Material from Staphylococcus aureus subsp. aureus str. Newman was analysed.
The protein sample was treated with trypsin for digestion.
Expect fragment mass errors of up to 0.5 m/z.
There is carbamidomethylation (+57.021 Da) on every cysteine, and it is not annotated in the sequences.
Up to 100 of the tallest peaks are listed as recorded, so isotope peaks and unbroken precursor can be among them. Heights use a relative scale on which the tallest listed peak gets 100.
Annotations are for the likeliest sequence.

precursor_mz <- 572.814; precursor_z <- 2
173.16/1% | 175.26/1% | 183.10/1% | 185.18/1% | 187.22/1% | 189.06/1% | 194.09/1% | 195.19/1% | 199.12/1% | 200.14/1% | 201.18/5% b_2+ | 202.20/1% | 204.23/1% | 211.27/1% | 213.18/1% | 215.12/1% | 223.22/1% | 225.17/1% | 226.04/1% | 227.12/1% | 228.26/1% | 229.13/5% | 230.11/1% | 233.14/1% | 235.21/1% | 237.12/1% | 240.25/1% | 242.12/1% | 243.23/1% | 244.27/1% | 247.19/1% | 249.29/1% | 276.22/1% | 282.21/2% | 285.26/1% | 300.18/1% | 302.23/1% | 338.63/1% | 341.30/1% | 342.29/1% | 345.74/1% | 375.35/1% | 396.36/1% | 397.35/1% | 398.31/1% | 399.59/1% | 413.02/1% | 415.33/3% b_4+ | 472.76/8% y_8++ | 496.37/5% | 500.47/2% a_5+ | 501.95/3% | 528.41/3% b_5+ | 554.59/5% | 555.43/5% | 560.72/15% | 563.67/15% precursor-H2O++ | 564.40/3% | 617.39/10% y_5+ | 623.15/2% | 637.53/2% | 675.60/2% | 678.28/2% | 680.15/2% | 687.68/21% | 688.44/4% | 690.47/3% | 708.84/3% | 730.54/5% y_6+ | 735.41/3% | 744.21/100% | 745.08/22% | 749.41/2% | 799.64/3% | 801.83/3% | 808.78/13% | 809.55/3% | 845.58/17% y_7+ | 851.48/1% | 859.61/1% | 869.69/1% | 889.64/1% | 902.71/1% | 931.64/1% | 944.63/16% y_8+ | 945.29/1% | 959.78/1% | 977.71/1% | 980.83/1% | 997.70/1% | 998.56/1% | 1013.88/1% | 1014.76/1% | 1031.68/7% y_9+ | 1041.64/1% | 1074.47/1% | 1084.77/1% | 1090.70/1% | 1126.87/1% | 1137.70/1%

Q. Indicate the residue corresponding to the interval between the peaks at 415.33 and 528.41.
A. That is a gap of 113.08, so it matches leucine or isoleucine (L/I) (residue mass 113.08).

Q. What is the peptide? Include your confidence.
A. ISVDINQVEK
Confidence: 0.99

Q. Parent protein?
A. tRNA uridine(34) hydroxylase (trhO, A6QKH7), residues 230 to 239.

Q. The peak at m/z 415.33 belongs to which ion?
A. The peak at m/z 415.33 comes from b_4+, that is, the first 4 residues (ISVD), charge 1+.